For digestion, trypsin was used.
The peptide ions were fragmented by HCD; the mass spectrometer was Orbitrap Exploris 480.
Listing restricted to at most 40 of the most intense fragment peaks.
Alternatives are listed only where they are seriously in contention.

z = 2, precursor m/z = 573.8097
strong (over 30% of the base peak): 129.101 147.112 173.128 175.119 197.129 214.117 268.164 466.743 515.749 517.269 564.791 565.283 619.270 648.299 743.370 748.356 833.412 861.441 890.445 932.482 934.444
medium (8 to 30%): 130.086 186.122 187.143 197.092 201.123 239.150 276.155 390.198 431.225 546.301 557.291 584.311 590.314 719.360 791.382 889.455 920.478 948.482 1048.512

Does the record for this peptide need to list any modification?
No, nothing to report.

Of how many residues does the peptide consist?
Number of residues: 10.

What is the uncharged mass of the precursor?
Neutral mass: 1145.605 Da; formula: (m/z − 1.00728) × 2.

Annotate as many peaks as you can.
y1: 175.119
y4: 546.301
y6: 748.356
y7: 861.441
y7++: 431.225
y8: 932.482
y8++: 466.743
y9++: 517.269
b2-H2O: 197.129
b3-H2O: 268.164
a2: 187.143

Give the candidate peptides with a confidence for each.
LTAISDKENR
Assignment confidence: firm, 99%

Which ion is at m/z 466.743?
The signal at m/z 466.743 corresponds to y8++, namely the last 8 residues (AISDKENR), charge 2+.